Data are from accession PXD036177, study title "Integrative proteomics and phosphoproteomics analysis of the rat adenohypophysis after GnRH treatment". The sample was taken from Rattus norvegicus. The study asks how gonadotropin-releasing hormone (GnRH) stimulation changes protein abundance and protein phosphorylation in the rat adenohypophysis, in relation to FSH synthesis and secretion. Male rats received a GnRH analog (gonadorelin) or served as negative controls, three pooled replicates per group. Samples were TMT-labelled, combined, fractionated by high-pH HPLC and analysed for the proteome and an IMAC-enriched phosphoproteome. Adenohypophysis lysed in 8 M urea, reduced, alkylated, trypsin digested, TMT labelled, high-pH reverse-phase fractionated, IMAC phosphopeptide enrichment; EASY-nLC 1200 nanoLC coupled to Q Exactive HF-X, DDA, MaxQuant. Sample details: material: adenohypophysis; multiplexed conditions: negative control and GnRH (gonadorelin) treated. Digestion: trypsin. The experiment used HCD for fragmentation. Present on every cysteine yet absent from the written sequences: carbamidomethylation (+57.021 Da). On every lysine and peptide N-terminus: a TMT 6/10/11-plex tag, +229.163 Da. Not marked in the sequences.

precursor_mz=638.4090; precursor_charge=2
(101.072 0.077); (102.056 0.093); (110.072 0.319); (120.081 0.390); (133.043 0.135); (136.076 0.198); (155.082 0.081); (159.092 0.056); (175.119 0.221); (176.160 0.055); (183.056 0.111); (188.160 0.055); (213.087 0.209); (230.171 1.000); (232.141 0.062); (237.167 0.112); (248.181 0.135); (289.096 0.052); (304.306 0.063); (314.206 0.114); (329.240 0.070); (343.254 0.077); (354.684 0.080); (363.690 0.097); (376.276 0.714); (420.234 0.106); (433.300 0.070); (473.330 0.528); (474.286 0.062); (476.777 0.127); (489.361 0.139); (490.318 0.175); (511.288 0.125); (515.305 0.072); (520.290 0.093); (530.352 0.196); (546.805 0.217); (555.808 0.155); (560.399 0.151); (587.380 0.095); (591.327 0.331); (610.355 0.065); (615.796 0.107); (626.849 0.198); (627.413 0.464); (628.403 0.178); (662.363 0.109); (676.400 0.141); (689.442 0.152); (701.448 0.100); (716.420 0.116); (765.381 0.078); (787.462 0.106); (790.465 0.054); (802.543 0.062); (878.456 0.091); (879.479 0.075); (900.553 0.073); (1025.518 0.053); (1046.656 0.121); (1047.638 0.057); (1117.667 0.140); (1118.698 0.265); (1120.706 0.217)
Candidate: PFIEALK (0.60); alternatively another sequence or form (0.40)
Peak annotations:
230.171,tag ion
376.276,y1
120.081,immonium F
689.442,y4
560.399,y3
489.361,y2
716.420,b4
787.462,b5
587.380,b3
102.056,immonium E
900.553,b6
474.286,b2